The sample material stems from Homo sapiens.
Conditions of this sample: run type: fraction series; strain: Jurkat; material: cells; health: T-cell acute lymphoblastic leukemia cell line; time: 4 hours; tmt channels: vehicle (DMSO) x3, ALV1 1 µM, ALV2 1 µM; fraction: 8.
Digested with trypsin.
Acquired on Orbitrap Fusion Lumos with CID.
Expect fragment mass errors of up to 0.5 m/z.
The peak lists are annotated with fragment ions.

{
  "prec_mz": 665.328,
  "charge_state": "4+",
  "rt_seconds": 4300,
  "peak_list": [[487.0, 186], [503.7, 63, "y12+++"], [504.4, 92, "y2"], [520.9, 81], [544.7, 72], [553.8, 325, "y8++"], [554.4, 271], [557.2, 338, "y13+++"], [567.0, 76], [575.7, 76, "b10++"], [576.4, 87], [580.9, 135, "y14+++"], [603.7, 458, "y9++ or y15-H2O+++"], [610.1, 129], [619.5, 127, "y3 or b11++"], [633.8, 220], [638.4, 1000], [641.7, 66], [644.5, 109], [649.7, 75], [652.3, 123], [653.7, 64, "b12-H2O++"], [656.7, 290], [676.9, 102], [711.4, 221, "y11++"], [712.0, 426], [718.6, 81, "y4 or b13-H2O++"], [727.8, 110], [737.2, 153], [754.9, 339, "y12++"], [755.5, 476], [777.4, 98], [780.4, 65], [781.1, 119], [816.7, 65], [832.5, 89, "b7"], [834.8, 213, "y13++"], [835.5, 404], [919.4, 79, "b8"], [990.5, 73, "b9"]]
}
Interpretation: SHLMSLYSAC(+57.02)SSEVPHGPVDQK(+229.16) (0.90)
Modified residues: carbamidomethylation on C10 and a TMT 6/10/11-plex tag on K22
Calculated mass: 2657.2781 Da
Intensity explained: 37%
Cleavages seen: 7 of 21
Protein: BAG family molecular chaperone regulator 2 (BAG2, O95816)
Protein's organism: Homo sapiens
Stretches of unproven order: S1-Y7, S12-V14, P15-D20, Q21-K22